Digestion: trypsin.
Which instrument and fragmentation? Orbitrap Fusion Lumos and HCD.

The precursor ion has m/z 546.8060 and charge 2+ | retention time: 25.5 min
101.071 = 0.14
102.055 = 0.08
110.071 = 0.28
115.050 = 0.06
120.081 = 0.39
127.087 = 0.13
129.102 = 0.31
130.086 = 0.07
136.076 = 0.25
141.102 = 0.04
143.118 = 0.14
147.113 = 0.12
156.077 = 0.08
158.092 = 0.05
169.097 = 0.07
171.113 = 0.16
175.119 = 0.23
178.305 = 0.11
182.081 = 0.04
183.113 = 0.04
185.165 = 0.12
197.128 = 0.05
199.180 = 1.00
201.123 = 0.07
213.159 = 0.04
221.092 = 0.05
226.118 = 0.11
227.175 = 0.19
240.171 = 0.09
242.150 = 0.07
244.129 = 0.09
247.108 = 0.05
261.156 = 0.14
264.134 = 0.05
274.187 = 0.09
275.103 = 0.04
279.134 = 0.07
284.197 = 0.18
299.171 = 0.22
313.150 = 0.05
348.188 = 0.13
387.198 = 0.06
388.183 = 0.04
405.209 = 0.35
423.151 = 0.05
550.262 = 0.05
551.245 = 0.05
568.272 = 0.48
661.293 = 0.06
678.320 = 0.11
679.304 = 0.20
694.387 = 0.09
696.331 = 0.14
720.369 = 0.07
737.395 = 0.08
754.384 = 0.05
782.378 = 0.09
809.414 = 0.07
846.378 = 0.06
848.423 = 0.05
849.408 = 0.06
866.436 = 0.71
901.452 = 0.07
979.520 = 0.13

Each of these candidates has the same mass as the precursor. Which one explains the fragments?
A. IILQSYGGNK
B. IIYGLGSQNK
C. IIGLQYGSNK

C - IIGLQYGSNK. b and y ions matched: 6 for A, 5 for B and 11 for C.

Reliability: 99%
Explained peaks: 101.071: immonium Q, 129.102: y1-H2O, 130.086: y1-NH3, 136.076: immonium Y, 143.118: internal IG-CO, 147.113: y1, 171.113: internal IG, 199.180: a2, 221.092: internal YG, 227.175: b2, 242.150: internal LQ, 244.129: y2-NH3, 261.156: y2, 284.197: b3, 299.171: internal GLQ, 348.188: y3, 387.198: y4-H2O, 388.183: y4-NH3, 405.209: y4, 550.262: y5-H2O, 551.245: y5-NH3, 568.272: y5, 678.320: y6-H2O, 679.304: y6-NH3, 696.331: y6, 809.414: y7, 848.423: y8-H2O, 849.408: y8-NH3, 866.436: y8, 979.520: y9